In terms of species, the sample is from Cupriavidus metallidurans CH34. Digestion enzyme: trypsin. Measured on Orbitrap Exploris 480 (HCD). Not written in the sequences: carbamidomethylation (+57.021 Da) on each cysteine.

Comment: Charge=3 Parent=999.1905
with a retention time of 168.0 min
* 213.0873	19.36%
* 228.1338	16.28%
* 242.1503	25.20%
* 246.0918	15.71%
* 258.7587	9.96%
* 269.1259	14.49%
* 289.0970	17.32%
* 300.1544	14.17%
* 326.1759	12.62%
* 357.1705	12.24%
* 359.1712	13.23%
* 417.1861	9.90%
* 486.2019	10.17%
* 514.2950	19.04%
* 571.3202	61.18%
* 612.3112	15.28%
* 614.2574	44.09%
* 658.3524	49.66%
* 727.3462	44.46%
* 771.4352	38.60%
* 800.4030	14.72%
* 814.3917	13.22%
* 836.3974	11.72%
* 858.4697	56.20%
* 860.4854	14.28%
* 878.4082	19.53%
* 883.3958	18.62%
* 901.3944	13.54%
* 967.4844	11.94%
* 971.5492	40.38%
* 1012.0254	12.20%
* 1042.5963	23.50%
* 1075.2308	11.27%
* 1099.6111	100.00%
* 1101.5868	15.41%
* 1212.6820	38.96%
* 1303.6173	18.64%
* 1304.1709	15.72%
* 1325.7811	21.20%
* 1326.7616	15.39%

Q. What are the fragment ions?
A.
514.2950  y4
571.3202  y5 +G
658.3524  y6 +S
771.4352  y7 +L
858.4697  y8 +S
971.5492  y9 +L
1042.5963  y10 +A
1099.6111  y11 +G
1212.6820  y12 +L
1325.7811  y13 +L
213.0873  b2 +DP
326.1759  b3 +L
486.2019  b4 +C
614.2574  b6 +GA
727.3462  b7 +I
883.3958  b9-H2O
242.1503  GAI internal
269.1259  PGN internal
289.0970  CGA internal
359.1712  FGPG internal

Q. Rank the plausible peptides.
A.
#1 DPLCGAISSPVFGPGNTLLGALSLSGPLER (confidence 99%)